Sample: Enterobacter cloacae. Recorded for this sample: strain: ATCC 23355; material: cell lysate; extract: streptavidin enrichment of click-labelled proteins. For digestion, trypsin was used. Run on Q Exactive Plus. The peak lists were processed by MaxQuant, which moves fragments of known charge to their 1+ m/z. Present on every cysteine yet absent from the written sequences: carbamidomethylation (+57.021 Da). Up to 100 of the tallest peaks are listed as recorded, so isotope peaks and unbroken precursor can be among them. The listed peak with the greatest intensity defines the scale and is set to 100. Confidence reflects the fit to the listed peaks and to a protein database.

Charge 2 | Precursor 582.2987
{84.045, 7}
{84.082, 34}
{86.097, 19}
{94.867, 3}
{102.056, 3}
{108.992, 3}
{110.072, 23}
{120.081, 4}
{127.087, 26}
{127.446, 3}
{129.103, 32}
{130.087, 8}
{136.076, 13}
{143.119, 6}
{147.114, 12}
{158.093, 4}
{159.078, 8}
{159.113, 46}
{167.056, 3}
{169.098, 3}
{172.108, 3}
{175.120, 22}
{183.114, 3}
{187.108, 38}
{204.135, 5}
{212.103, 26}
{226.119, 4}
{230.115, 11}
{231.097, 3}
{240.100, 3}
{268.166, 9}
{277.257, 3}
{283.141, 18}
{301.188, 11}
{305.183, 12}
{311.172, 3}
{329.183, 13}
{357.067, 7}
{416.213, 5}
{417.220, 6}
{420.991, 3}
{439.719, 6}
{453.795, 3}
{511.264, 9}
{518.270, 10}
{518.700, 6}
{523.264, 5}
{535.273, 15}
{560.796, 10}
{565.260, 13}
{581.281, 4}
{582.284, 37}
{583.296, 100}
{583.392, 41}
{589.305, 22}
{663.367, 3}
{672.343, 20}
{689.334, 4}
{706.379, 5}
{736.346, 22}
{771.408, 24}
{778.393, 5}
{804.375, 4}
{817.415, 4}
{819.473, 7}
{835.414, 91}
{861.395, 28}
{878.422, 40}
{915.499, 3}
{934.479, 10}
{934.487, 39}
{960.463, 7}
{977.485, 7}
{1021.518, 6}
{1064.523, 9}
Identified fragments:
- y1 +K, 147.11
- y2 +G, 204.14
- y3 +T, 305.18
- y5 +TE, 535.27
- y6 +K, 663.37
- y7 +D, 778.39
- y8 +G, 835.41
- y9 +V, 934.49
- y10 +S, 1021.52
- y10^2, 511.26
- b2 +[+43.0058]-VS, 230.12
- b3 +V, 329.18
- b9, 960.46
- y1-H2O, 129.10
- y1-NH3, 130.09
- y2-NH3, 187.11
- y4-H2O, 416.21
- y8-H2O, 817.42
- b2-H2O, 212.10
- b3-H2O, 311.17
- a3, 301.19
- imm(E-H2O), 84.05
- imm(K-NH3), 84.08
- imm(E), 102.06
Match: [+43.0058]-VSVGDKTETGK
Probability: 0.90
Modifications: carbamylation on the N-terminus | Monoisotopic mass: 1162.5830 Da | Mass error: -0.1 ppm | Neutral mass: 1162.583 Da | Order taken from the database: T7-E8